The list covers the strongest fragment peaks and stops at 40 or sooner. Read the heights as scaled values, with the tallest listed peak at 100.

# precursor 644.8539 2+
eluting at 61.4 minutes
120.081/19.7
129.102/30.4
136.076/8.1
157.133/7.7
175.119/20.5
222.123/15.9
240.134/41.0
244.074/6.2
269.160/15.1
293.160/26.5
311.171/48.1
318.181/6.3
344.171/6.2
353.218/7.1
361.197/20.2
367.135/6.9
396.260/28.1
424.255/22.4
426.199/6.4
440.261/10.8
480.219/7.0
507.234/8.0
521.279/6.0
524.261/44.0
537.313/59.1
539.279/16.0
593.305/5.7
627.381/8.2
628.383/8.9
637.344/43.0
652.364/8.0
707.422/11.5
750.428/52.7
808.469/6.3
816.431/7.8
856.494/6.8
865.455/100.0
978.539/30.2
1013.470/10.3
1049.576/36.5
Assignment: (pyro)-QKAIDLLYWR
ID confidence: near certain, 99%
Lower-ranked matches: none
Calculated monoisotopic mass: 1287.6976 Da | Precursor error: -3.3 ppm | Bonds covered: 8 of 9 | Species: Homo sapiens | Neutral mass: 1287.693 Da | Order not fixed by the main ion series: Q1-K2
Identified fragments:
136.08,immonium Y
175.12,y1+
222.12,b2-H2O+
240.13,b2+
293.16,b3-H2O+
311.17,b3+
344.17,y2-NH3+
361.20,y2+
396.26,a4+
424.26,b4+
507.23,y3-NH3+
524.26,y3+
539.28,b5+
637.34,y4+
652.36,b6+
750.43,y5+
865.46,y6+
978.54,y7+
1049.58,y8+

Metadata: The sample was prepared from Homo sapiens. The peptides result from digestion with trypsin. The experiment used HCD for fragmentation.